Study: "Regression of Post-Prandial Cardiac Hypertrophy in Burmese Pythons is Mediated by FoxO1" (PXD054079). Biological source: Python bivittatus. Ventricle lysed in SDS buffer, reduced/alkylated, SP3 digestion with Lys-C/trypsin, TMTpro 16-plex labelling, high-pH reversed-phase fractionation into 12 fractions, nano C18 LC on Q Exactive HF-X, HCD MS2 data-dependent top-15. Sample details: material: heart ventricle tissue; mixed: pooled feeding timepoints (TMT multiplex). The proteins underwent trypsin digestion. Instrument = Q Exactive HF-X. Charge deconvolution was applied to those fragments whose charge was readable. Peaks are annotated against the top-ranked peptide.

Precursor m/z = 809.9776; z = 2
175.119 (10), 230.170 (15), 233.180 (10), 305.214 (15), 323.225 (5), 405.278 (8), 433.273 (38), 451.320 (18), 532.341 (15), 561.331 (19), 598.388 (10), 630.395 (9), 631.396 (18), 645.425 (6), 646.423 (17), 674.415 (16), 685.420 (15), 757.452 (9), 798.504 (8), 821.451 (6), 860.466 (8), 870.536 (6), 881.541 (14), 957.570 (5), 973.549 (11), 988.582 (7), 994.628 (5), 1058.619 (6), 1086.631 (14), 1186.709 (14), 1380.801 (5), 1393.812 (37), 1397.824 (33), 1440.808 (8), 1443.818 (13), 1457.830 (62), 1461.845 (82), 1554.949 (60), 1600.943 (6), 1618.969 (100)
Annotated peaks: 305.214 -> intact tag, 405.278 -> a1, 433.273 -> b1, 451.320 -> y1, 561.331 -> b2, 598.388 -> y2, 646.423 -> a3, 674.415 -> b3, 685.420 -> y3, 757.452 -> b4-CH4SO, 798.504 -> y4, 821.451 -> b4, 870.536 -> b5-CH4SO, 881.541 -> y5-CH4SO, 957.570 -> b6-CH4SO, 994.628 -> y6-CH4SO, 1058.619 -> y6
Candidate: (+304.21)-QQIM(+15.99)LSFK(+304.21), 99%
PTMs: a TMTpro tag on the N-terminus, oxidation on M4 and a TMTpro tag on K8 | Molecular formula: C61[13C]14H125N13[15N]4O19S | Intensity explained: 28% | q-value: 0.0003 | Protein's organism: Python bivittatus | Observed mass: 1617.941 Da